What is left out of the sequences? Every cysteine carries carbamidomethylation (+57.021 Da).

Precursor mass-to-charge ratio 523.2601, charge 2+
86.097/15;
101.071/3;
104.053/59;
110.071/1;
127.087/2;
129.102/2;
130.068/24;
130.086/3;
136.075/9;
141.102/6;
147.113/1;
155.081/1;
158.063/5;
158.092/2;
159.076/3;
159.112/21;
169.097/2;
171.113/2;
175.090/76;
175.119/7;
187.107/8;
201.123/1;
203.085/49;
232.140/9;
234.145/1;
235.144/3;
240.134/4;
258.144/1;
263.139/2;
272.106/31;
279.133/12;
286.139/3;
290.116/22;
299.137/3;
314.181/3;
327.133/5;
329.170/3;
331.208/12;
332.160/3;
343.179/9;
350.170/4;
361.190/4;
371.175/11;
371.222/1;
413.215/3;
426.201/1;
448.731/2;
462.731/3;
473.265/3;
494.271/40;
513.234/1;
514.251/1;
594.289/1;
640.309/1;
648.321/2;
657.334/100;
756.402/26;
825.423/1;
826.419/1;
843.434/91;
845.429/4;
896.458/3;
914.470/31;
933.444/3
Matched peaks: y5 (657.334), y7 (843.434), a2 (175.090), imm. M (104.053), b2 (203.085), y4 (494.271), y8 (914.470), b3-H2O (272.106), y6 (756.402), b3 (290.116), SV-CO internal (159.112), y3 (331.208), b4-H2O (371.175), imm. Y (136.075), y2 (232.140), SV internal (187.107), y1 (175.119), YY internal (327.133), ASV-H2O internal (240.134), SVY internal (350.170), y5²⁺ (329.170), y7-H2O²⁺ (413.215), YY-CO internal (299.137), AS internal (159.076), SVY-H2O internal (332.160), y3-NH3 (314.181), y8-H2O (896.458), VY-CO internal (235.144), y1-NH3 (158.092), SV-H2O internal (169.097), VY internal (263.139), y8-H2O²⁺ (448.731), y5-NH3 (640.309), VYY internal (426.201), ASV internal (258.144), SVYY internal (513.234), y7-H2O (825.423), parent-H2O²⁺ (514.251)
Candidates:
* MASVYYVGR, 0.99
Modified residues: none
Molecular formula: C47H72N12O13S
Theoretical neutral mass: 1044.5063 Da
Precursor mass error: -0.6 ppm
Explained intensity: 85%
Protein match: FK506-binding protein (NEZAVI_LOCUS6572, A0A9P0MEG7)
Taxon: Nezara viridula
Measured neutral mass: 1044.506 Da

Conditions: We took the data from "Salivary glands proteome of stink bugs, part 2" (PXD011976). Biological source: Nezara viridula. Sample conditions: material: salivary glands; sex and stage: mature female; extract: soluble protein extract, trypsin digest. Proteins were subjected to digestion with trypsin. Data acquired on Q Exactive Plus.